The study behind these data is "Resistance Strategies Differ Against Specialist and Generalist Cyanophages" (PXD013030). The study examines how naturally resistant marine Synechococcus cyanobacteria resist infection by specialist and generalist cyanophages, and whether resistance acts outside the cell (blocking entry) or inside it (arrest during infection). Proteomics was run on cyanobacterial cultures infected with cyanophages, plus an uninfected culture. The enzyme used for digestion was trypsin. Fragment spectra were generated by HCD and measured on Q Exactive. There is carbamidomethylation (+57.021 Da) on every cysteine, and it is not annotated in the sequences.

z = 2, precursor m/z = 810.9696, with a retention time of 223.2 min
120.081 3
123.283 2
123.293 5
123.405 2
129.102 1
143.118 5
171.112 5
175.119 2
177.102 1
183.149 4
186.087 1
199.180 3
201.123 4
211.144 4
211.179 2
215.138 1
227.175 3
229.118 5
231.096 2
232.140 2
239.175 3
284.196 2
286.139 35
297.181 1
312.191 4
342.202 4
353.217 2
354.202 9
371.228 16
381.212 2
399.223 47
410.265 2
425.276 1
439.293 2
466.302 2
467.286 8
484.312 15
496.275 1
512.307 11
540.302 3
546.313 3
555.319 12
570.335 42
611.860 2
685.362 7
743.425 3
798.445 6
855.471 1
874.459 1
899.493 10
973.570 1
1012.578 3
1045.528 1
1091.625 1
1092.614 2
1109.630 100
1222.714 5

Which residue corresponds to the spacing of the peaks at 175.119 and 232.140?
Here the gap is 57.021, a match for glycine (G) with its residue mass of 57.021.

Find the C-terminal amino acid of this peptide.
R = arginine.

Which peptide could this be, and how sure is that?
GIDLLPLTIDPLQGR
Probability: 0.99
Also possible: none

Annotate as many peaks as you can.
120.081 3 ?
123.283 2 ?
123.293 5 ?
123.405 2 ?
129.102 1 ?
143.118 5 a2
171.112 5 b2
175.119 2 y1
177.102 1 ?
183.149 4 LP-CO internal
186.087 1 QG internal
199.180 3 LL-CO internal
201.123 4 ID-CO internal
211.144 4 LP internal
211.179 2 ?
215.138 1 LT internal
227.175 3 LL internal
229.118 5 ID internal
231.096 2 ?
232.140 2 y2
239.175 3 ?
284.196 2 ?
286.139 35 b3
297.181 1 ?
312.191 4 PLT internal
342.202 4 IDL internal
353.217 2 ?
354.202 9 ?
371.228 16 a4
381.212 2 b4-H2O
399.223 47 b4
410.265 2 ?
425.276 1 LPLT internal
439.293 2 ?
466.302 2 ?
467.286 8 ?
484.312 15 a5
496.275 1 ?
512.307 11 b5
540.302 3 PLTID internal
546.313 3 y10-H2O^2
555.319 12 y10^2
570.335 42 y5
611.860 2 y11^2
685.362 7 y6
743.425 3 ?
798.445 6 y7
855.471 1 ?
874.459 1 ?
899.493 10 y8
973.570 1 ?
1012.578 3 y9
1045.528 1 ?
1091.625 1 y10-H2O
1092.614 2 ?
1109.630 100 y10
1222.714 5 y11

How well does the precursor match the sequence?
With a calculated m/z of 810.9696, the error comes to 0.0 ppm.